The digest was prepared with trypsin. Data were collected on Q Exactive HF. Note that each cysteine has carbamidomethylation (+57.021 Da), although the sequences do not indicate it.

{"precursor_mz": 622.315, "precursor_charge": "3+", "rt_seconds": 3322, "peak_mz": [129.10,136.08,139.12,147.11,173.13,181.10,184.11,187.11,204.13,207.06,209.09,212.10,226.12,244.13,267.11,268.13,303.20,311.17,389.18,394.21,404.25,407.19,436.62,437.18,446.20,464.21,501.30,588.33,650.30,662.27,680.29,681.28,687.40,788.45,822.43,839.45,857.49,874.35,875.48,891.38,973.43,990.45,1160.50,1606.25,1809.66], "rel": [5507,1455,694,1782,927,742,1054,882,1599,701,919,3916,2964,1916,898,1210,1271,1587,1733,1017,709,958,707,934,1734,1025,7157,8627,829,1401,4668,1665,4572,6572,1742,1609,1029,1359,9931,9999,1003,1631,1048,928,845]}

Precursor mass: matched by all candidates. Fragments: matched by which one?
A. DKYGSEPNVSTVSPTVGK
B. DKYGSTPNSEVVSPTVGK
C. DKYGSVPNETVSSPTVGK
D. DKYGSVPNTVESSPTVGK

A (DKYGSEPNVSTVSPTVGK). b and y ion matches: 17 for A, 10 for B, 12 for C and 10 for D.

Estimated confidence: almost certain, 99%
Ion assignments: 129.10 [y1-H2O], 136.08 [imm. Y], 147.11 [y1], 184.11 [int(PN-CO)], 187.11 [y2-NH3], 204.13 [y2], 212.10 [int(PN)], 226.12 [b2-H2O], 244.13 [b2], 303.20 [y3], 311.17 [int(PNV)], 389.18 [b7 2+], 404.25 [y4], 407.19 [b3], 446.20 [b8 2+], 464.21 [b4], 501.30 [y5], 588.33 [y6], 662.27 [b6-H2O], 680.29 [b6], 687.40 [y7], 788.45 [y8], 874.35 [b8-NH3], 875.48 [y9], 891.38 [b8], 973.43 [b9-NH3], 990.45 [b9]